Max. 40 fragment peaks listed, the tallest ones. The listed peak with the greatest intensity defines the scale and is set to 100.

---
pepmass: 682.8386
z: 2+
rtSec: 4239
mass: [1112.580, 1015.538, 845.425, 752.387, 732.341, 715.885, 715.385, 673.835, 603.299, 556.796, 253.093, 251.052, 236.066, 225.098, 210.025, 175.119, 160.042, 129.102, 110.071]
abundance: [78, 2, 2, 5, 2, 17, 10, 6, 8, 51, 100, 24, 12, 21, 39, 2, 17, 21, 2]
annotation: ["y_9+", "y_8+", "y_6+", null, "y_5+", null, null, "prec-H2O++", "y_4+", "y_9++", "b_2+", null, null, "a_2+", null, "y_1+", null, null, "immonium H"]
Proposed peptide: DHPGLLEHYQR (prob. 99%)
Modifications: none; Monoisotopic mass: 1363.6633 Da; Precursor mass error: -0.5 ppm; Share of listed intensity explained: 65%; Source protein: DNA helicase II (uvrD, Q88C31); Location: 205-215; Protein's organism: Pseudomonas putida

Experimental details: Organism of origin: Pseudomonas putida KT2440. Recorded for this sample: strain: PaW85 (KT2440 isogenic); material: whole cells; genotype: truA deletion; medium: M9 glucose + casamino acids; time: mid-log phase. Enzyme used for proteolysis: trypsin. Acquisition was done on LTQ Orbitrap XL.